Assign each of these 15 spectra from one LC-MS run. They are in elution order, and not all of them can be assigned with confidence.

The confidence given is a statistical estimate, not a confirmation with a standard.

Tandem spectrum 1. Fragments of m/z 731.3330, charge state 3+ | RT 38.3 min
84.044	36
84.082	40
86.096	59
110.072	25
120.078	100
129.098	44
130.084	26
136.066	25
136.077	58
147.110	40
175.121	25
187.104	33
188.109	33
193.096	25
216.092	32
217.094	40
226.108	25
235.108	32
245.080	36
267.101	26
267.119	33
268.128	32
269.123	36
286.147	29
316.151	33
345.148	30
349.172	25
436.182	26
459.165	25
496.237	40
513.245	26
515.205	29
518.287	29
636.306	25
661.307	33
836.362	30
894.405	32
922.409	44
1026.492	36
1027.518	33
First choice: FNDERPYPM(+15.99)PAFSQFSDK
Posterior probability: 60%
Other candidates: anything else - 40%
Measured neutral mass: 2190.977 Da
Assigned peaks: [(349.17, "y3"), (496.24, "y4"), (1026.49, "y9"), (922.41, "b7"), (130.08, "y1-NH3"), (894.41, "a7"), (84.04, "imm. E-H2O"), (84.08, "imm. K-NH3"), (120.08, "imm. F"), (136.08, "imm. Y")]

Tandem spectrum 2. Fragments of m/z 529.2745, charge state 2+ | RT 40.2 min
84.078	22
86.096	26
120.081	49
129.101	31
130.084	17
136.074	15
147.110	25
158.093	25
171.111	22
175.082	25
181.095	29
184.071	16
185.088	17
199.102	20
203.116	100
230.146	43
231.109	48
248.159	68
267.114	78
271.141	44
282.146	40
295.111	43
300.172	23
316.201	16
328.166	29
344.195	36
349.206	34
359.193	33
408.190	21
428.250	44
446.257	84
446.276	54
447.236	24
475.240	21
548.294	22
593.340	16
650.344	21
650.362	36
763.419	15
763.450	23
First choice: M(+15.99)FLGLEGFK
Posterior probability: 90%
Modified residues: oxidation on M1 | Bond coverage: 3 of 8 | Measured neutral mass: 1056.534 Da
Assigned peaks: [(593.34, "y5"), (650.34, "y6"), (763.45, "y7"), (295.11, "b2"), (408.19, "b3"), (129.10, "y1-H2O"), (130.08, "y1-NH3"), (447.24, "y8-NH3++"), (344.20, "b3-CH4SO"), (267.11, "a2"), (86.10, "imm. L/I"), (120.08, "imm. F")]

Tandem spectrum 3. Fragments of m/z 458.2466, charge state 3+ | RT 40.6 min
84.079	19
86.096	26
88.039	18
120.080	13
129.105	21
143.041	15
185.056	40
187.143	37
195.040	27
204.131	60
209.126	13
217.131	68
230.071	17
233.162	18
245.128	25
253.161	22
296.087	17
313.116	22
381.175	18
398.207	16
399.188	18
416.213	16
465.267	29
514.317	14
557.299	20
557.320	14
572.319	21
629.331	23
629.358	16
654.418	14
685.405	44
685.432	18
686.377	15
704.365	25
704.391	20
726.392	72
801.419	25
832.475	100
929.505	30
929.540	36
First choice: DNTLPFLRPDGK
Posterior probability: 99%
Modified residues: none | Bond coverage: 7 of 11 | Protein match: S-adenosylmethionine synthase (metK, P56460) | Location: 155-166 | Measured neutral mass: 1371.718 Da
Assigned peaks: [(204.13, "y2"), (416.21, "y4"), (572.32, "y5"), (685.41, "y6"), (832.48, "y7"), (929.54, "y8"), (465.27, "y8++"), (629.36, "y11++"), (801.42, "b7"), (129.11, "y1-H2O"), (398.21, "y4-H2O"), (399.19, "y4-NH3"), (313.12, "b3-H2O"), (88.04, "a1"), (245.13, "int(PF)"), (514.32, "int(PFLR)"), (86.10, "imm. L/I"), (120.08, "imm. F")]

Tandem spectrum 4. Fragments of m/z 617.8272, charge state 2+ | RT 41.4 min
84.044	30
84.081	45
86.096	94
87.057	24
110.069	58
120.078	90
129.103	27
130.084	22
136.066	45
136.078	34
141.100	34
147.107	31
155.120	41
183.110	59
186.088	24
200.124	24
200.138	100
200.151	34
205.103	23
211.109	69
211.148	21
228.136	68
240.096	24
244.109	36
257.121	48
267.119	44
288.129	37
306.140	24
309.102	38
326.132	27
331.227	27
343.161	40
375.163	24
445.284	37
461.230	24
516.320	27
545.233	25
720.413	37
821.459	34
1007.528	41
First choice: NLDATGFANALK
Posterior probability: 99%
Modified residues: none | Bond coverage: 6 of 11 | Measured neutral mass: 1233.640 Da
Assigned peaks: [(445.28, "y4"), (516.32, "y5"), (720.41, "y7"), (821.46, "y8"), (1007.53, "y10"), (228.14, "b2"), (343.16, "b3"), (129.10, "y1-H2O"), (211.11, "b2-NH3"), (87.06, "a1"), (200.14, "a2"), (186.09, "int(AN)"), (84.08, "imm. K-NH3"), (86.10, "imm. L/I")]

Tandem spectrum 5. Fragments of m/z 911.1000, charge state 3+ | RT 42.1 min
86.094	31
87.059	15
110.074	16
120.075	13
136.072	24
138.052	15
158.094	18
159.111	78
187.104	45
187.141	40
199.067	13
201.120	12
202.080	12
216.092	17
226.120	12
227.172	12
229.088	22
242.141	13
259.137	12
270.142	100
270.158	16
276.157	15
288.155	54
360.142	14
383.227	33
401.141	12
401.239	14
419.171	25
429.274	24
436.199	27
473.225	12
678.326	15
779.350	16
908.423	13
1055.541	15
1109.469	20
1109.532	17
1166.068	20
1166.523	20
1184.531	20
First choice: SVTLINNENNERYEFETIEC(+57.02)TR
Posterior probability: 90%
Modified residues: carbamidomethylation on C20 | Bond coverage: 7 of 21 | Measured neutral mass: 2730.278 Da
Assigned peaks: [(436.20, "y3"), (678.33, "y5"), (908.42, "y7"), (1184.53, "y9"), (1109.47, "y17++"), (288.16, "b3"), (401.24, "b4"), (158.09, "y1-NH3"), (259.14, "y2-NH3"), (419.17, "y3-NH3"), (1166.52, "y9-H2O"), (270.14, "b3-H2O"), (383.23, "b4-H2O"), (159.11, "a2"), (473.23, "int(ETIE)"), (86.09, "imm. L/I")]

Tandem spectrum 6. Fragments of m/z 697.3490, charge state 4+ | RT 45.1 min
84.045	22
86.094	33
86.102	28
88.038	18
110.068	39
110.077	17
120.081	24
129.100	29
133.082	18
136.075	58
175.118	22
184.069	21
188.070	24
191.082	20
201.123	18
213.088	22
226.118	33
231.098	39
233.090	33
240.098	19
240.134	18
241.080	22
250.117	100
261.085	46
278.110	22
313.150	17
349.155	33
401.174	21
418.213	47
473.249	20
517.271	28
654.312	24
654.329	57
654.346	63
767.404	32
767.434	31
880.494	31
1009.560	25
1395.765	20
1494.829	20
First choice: NYAQEELDSNKVEGVTEILHVNER
Posterior probability: 90%
Modified residues: none | Bond coverage: 9 of 23 | Protein match: Ribonuclease J (rnj, P56185) | Location: 80-103 | Measured neutral mass: 2785.367 Da
Assigned peaks: [(175.12, "y1"), (418.21, "y3"), (517.27, "y4"), (654.33, "y5"), (767.40, "y6"), (880.49, "y7"), (1009.56, "y8"), (278.11, "b2"), (349.16, "b3"), (401.17, "y3-NH3"), (261.09, "b2-NH3"), (250.12, "a2"), (201.12, "int(VT)"), (213.09, "int(TE-H2O)"), (231.10, "int(TE)"), (84.05, "imm. E-H2O"), (86.09, "imm. L/I"), (88.04, "imm. D"), (110.07, "imm. H"), (136.08, "imm. Y")]

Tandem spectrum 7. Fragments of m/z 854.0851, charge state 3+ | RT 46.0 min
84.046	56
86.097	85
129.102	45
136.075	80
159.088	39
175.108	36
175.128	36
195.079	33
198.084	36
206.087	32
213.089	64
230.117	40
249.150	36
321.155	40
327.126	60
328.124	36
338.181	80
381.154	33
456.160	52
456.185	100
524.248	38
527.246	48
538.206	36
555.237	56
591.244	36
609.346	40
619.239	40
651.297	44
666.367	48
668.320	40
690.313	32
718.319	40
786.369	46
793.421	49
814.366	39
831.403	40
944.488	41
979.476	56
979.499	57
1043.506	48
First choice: YPDNEVLIVTTGSQGETM(+15.99)SALYR
Posterior probability: 60%
Other candidates: anything else - 40%
Measured neutral mass: 2559.233 Da
Assigned peaks: [(609.35, "y5"), (1043.51, "y9"), (619.24, "b5"), (718.32, "b6"), (831.40, "b7"), (944.49, "b8"), (979.50, "y9-CH4SO"), (814.37, "b7-NH3"), (84.05, "imm. E-H2O"), (86.10, "imm. L/I")]

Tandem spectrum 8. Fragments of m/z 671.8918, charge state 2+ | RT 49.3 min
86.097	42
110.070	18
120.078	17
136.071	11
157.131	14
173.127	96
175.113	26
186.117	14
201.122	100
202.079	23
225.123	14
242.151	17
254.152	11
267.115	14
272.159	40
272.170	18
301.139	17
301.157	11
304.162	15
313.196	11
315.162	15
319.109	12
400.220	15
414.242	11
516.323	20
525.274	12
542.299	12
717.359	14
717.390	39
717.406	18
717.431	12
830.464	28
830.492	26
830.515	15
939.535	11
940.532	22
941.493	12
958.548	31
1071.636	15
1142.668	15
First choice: SLALQLSNVLER
Posterior probability: 99%
Modified residues: none | Bond coverage: 7 of 11 | Protein match: Neuraminyllactose-binding hemagglutinin (F7218_05985, A0A7K1P149) | Location: 84-95 | Measured neutral mass: 1341.769 Da
Assigned peaks: [(304.16, "y2"), (516.32, "y4"), (717.39, "y6"), (830.46, "y7"), (958.55, "y8"), (1071.64, "y9"), (1142.67, "y10"), (201.12, "b2"), (272.16, "b3"), (400.22, "y3-NH3"), (940.53, "y8-H2O"), (941.49, "y8-NH3"), (254.15, "b3-H2O"), (173.13, "a2"), (242.15, "int(LQ)"), (86.10, "imm. L/I")]

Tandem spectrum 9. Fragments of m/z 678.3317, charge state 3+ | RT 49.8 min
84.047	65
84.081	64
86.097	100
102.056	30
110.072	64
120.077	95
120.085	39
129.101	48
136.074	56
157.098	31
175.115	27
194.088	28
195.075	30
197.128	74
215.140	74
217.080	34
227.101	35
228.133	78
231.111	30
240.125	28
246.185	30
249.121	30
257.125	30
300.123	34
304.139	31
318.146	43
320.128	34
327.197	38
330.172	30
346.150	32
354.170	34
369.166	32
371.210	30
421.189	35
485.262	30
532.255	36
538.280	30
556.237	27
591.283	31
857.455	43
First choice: VQVMGIDAGGTM(+15.99)TDTFFVK
Posterior probability: 65%
Other candidates: VQVM(+15.99)GIDAGGTMTDTFFVK - 25%
Measured neutral mass: 2031.973 Da
Assigned peaks (first sequence): [(246.19, "y2"), (197.13, "y3++"), (857.46, "y7"), (228.13, "b2"), (327.20, "b3"), (129.10, "y1-H2O"), (84.08, "imm. K-NH3"), (86.10, "imm. L/I")]

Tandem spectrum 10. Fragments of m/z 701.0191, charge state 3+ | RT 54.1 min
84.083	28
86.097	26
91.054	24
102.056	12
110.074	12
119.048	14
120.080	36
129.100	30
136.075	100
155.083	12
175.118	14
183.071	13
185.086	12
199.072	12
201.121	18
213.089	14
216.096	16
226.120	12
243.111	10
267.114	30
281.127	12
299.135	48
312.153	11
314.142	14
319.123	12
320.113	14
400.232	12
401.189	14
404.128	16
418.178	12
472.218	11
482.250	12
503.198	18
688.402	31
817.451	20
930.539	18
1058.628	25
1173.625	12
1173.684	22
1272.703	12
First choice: YYGGC(+57.02)EVVDKIESLAIER
Posterior probability: 90%
Modified residues: carbamidomethylation on C5 | Bond coverage: 7 of 17 | Protein match: Serine hydroxymethyltransferase (glyA, P56089) | Location: 61-78 | Measured neutral mass: 2100.035 Da
Assigned peaks: [(175.12, "y1"), (688.40, "y6"), (817.45, "y7"), (930.54, "y8"), (1058.63, "y9"), (1173.63, "y10"), (1272.70, "y11"), (299.14, "a2"), (404.13, "int(GGC(+57.02)E)"), (86.10, "imm. L/I"), (102.06, "imm. E"), (136.08, "imm. Y")]

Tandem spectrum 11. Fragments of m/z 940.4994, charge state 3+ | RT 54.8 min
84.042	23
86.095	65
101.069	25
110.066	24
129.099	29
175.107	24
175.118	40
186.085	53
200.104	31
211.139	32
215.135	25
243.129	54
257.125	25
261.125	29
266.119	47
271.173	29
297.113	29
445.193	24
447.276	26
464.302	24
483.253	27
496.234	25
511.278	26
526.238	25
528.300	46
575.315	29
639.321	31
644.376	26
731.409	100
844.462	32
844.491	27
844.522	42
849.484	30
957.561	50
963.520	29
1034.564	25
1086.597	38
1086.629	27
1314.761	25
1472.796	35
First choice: IM(+15.99)IHQPLGGAQGQASDIEIISNEILR
Posterior probability: 90%
Modified residues: oxidation on M2 | Bond coverage: 12 of 25 | Protein match: ATP-dependent Clp protease proteolytic subunit (clpP, P56156) | Location: 121-146 | Measured neutral mass: 2818.476 Da
Assigned peaks: [(175.12, "y1"), (644.38, "y5"), (731.41, "y6"), (844.49, "y7"), (957.56, "y8"), (1086.63, "y9"), (1472.80, "y13"), (261.13, "b2"), (511.28, "b4"), (639.32, "b5"), (963.52, "b9"), (1034.56, "b10"), (271.17, "y2-NH3"), (447.28, "b4-CH4SO"), (257.13, "int(GAQ)"), (445.19, "int(SDIE)"), (86.10, "imm. L/I")]

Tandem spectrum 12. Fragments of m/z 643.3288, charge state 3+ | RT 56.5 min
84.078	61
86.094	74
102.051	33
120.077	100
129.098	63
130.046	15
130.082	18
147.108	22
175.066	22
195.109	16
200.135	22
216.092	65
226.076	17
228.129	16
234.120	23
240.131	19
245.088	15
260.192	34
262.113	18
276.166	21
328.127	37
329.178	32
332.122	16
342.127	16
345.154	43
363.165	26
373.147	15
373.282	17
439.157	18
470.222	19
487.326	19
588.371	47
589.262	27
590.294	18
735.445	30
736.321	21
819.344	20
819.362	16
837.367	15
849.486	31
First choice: DSFKEETLENFTNLLK
Posterior probability: 99%
Modified residues: none | Bond coverage: 7 of 15 | Measured neutral mass: 1926.965 Da
Assigned peaks: [(373.28, "y3"), (487.33, "y4"), (588.37, "y5"), (735.45, "y6"), (849.49, "y7"), (736.32, "b6"), (837.37, "b7"), (332.12, "b3-H2O"), (589.26, "b5-H2O"), (363.17, "int(NFT)"), (86.09, "imm. L/I")]

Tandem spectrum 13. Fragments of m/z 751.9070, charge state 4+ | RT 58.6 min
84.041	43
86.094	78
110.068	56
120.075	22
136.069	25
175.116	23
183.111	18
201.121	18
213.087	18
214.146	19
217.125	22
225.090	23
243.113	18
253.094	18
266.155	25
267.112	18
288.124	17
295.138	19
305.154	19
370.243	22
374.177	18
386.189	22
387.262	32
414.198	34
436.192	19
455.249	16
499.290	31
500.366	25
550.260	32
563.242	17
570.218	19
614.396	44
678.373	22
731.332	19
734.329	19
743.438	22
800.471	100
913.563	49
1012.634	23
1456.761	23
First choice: SPLDHKPFEEYLHSQIAVIGENILVR
Posterior probability: 90%
Modified residues: none | Bond coverage: 7 of 25 | Protein match: Elongation factor Ts (tsf, A0AAW9KUZ9) | Location: 116-141 | Measured neutral mass: 3003.599 Da
Assigned peaks: [(175.12, "y1"), (614.40, "y5"), (743.44, "y6"), (800.47, "y7"), (913.56, "y8"), (1012.63, "y9"), (550.26, "b5"), (370.24, "y3-NH3"), (414.20, "int(IGEN)"), (86.09, "imm. L/I")]

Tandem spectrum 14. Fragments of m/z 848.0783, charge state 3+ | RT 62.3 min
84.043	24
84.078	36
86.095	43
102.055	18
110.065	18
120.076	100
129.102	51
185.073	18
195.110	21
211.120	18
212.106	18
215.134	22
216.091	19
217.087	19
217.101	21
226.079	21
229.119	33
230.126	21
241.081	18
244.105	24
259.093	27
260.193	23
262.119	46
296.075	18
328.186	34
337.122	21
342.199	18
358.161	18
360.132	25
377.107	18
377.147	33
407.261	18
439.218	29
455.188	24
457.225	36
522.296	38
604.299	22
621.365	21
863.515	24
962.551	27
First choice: FNDM(+15.99)AGNEEAKEEVVEIVDFLK
Posterior probability: 90%
Modified residues: oxidation on M4 | Bond coverage: 7 of 21 | Protein match: ATP-dependent zinc metalloprotease FtsH (ftsH, P71408) | Location: 169-190 | Measured neutral mass: 2541.213 Da
Assigned peaks: [(260.19, "y2"), (407.26, "y3"), (522.30, "y4"), (621.37, "y5"), (962.55, "y8"), (262.12, "b2"), (377.15, "b3"), (129.10, "y1-H2O"), (244.11, "b2-H2O"), (328.19, "int(EVV)"), (358.16, "int(EEV)"), (84.04, "imm. E-H2O"), (86.10, "imm. L/I"), (102.06, "imm. E")]

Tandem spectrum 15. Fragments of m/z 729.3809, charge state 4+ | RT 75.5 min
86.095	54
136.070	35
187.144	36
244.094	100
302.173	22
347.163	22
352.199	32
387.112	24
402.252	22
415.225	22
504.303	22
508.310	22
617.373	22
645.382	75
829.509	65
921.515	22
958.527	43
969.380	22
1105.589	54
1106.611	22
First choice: DQVSGLLHTIELSSDDVFEAIKDQVR
Posterior probability: 60%
Other candidates: anything else - 40%
Measured neutral mass: 2913.494 Da
Assigned peaks: [(402.25, "y3"), (958.53, "y8"), (1105.59, "y9"), (244.09, "b2"), (352.20, "int(LHT)"), (86.10, "imm. L/I")]

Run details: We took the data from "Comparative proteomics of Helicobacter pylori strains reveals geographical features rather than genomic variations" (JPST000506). Conditions of this sample: organism: Helicobacter pylori. Peptides were produced with trypsin as the protease.